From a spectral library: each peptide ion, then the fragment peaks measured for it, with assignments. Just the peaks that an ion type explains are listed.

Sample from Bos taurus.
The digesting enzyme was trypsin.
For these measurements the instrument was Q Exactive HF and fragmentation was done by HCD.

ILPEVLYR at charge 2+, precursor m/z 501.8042
175.119 [81] y1
199.180 [86] a2
227.176 [36] b2
388.713 [24] y6(2+)
451.268 [24] y3
550.337 [94] y4
679.379 [55] y5
776.427 [100] y6
Estimated confidence: high

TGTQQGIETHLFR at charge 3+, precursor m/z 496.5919
141.067 [21] b2-H2O
158.093 [26] y1-NH3
159.077 [75] b2
175.119 [100] y1
242.113 [16] b3-H2O
286.667 [16] y4(2+)
305.161 [24] y2-NH3
322.188 [56] y2
370.169 [17] b4-H2O
435.273 [72] y3
486.766 [31] y8(2+)
542.292 [19] y9-NH3(2+)
572.332 [56] y4
605.827 [19] y10-H2O(2+)
606.315 [30] y10-NH3(2+)
673.383 [73] y5
802.418 [82] y6
972.516 [33] y8
Estimated confidence: high

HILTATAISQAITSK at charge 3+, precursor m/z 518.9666
147.113 [77] y1
223.154 [58] a2
251.149 [27] b2
287.136 [26] internal SQA
328.222 [25] internal ILT
335.192 [74] y3
465.287 [27] b4
536.323 [36] b5
619.357 [81] b6-H2O
637.368 [32] b6
647.365 [37] y6
690.390 [70] b7-H2O
708.403 [70] b7
734.399 [100] y7
Estimated confidence: high

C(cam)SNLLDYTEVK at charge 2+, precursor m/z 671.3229
147.112 [76] y1
220.074 [70] a2
246.181 [46] y2
248.070 [64] b2
344.100 [42] b3-H2O
362.112 [100] b3
476.274 [53] y4
639.339 [49] y5
754.362 [74] y6
867.447 [64] y7
1094.556 [46] y9
Estimated confidence: high

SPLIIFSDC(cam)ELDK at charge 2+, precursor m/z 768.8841
147.112 [47] y1
157.097 [23] a2
185.092 [36] b2
262.141 [27] y2
298.178 [100] b3
383.265 [29] a4
393.248 [20] b4-H2O
411.261 [45] b4
668.321 [20] y11-NH3(2+)
1013.421 [33] y8
1126.501 [57] y9
1239.582 [22] y10
Estimated confidence: high